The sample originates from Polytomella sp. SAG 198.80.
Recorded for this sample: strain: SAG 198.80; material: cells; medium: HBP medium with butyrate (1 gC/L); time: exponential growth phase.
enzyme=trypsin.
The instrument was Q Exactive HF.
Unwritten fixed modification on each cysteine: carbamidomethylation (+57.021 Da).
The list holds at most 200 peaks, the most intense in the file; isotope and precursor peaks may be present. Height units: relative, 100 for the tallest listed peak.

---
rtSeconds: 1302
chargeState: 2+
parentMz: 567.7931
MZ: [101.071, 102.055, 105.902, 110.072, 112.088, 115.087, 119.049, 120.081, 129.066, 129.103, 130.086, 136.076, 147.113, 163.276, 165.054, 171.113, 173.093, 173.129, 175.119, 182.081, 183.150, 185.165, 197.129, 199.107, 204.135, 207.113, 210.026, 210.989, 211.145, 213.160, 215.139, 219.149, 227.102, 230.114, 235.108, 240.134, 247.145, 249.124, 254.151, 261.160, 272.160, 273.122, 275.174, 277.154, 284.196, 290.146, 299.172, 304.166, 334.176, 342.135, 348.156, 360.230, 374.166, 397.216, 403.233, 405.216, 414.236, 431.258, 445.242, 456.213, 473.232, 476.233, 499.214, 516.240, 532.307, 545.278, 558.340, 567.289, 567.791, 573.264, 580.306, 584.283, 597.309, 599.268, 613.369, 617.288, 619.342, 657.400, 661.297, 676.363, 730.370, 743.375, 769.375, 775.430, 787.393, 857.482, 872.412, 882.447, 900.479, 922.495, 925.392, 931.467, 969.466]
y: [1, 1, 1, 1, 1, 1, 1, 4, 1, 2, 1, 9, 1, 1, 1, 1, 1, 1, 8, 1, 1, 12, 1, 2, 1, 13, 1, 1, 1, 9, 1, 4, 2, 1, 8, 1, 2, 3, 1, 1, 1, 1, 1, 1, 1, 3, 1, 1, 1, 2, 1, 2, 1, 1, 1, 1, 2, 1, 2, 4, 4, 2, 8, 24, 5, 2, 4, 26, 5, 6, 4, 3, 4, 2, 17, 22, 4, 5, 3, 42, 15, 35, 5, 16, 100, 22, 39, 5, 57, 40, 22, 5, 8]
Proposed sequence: AYLGLTPEDR
Chance of being right: 99%
Modified residues: none | Elemental formula: C50H79N13O17 | Bond coverage: 7 of 9 | Protein: Nitroreductase domain-containing protein (PPAR00522_LOCUS21423, A0A7S0VSV4) | Protein positions: 247-256 | Measured neutral mass: 1133.572 Da | Stretches of unproven order: A1-Y2, P7-E8
Interpreted peaks: 175.119 y1; 290.146 y2; 516.240 y4; 617.288 y5; 730.370 y6; 787.393 y7; 900.479 y8; 235.108 b2; 405.216 b4; 619.342 b6; 273.122 y2-NH3; 499.214 y4-NH3; 207.113 a2; 567.791 parent++; 171.113 internal LG; 197.129 internal LT-H2O; 199.107 internal TP; 215.139 internal LT; 227.102 internal PE; 254.151 internal GLT-H2O; 272.160 internal GLT; 277.154 internal YL; 284.196 internal LGL; 334.176 internal YLG; 102.055 immonium E; 112.088 immonium R-NH3; 136.076 immonium Y